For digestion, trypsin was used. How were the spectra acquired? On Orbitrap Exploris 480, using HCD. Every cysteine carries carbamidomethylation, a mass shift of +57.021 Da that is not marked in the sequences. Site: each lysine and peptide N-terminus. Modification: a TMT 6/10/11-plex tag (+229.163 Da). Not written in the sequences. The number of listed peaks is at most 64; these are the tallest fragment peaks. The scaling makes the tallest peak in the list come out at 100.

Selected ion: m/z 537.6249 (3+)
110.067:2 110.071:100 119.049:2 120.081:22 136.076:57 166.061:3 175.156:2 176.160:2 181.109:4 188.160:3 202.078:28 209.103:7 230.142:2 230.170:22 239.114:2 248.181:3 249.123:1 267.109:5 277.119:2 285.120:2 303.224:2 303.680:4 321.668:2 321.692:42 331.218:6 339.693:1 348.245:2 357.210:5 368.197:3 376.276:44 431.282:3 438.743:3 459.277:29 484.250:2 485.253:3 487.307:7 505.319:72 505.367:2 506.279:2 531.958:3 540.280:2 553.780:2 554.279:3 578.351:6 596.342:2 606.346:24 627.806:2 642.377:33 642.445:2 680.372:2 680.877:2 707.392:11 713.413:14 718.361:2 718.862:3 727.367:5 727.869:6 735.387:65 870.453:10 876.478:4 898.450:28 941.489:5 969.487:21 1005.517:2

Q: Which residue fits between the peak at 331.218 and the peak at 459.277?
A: Taking the difference yields 128.059, in agreement with glutamine (Q), residue mass 128.059.

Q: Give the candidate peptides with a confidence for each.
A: TQFEYAHEK (99%)

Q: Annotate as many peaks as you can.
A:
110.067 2 none
110.071 100 imm H
119.049 2 none
120.081 22 imm F
136.076 57 imm Y
166.061 3 none
175.156 2 none
176.160 2 none
181.109 4 internal AH-CO
188.160 3 none
202.078 28 none
209.103 7 internal AH
230.142 2 none
230.170 22 cleaved tag
239.114 2 internal HE-CO
248.181 3 none
249.123 1 internal FE-CO
267.109 5 internal HE
277.119 2 internal FE
285.120 2 none
303.224 2 a1
303.680 4 none
321.668 2 none
321.692 42 y3²⁺
331.218 6 b1
339.693 1 none
348.245 2 none
357.210 5 y4²⁺
368.197 3 none
376.276 44 y1
431.282 3 a2
438.743 3 y5²⁺
459.277 29 b2
484.250 2 none
485.253 3 none
487.307 7 y2-H2O
505.319 72 y2
505.367 2 none
506.279 2 none
531.958 3 none
540.280 2 none
553.780 2 b7²⁺
554.279 3 none
578.351 6 a3
596.342 2 none
606.346 24 b3
627.806 2 none
642.377 33 y3
642.445 2 none
680.372 2 none
680.877 2 none
707.392 11 a4
713.413 14 y4
718.361 2 b4-NH3
718.862 3 none
727.367 5 none
727.869 6 none
735.387 65 b4
870.453 10 a5
876.478 4 y5
898.450 28 b5
941.489 5 a6
969.487 21 b6
1005.517 2 y6

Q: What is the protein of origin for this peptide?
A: YD repeat-containing protein (EU348_04545, A0A411DJE5, Chryseobacterium indologenes), residues 841 to 849.

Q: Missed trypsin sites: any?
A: No site was missed.

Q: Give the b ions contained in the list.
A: b1, b2, b3, b4, b5, b6 and b7.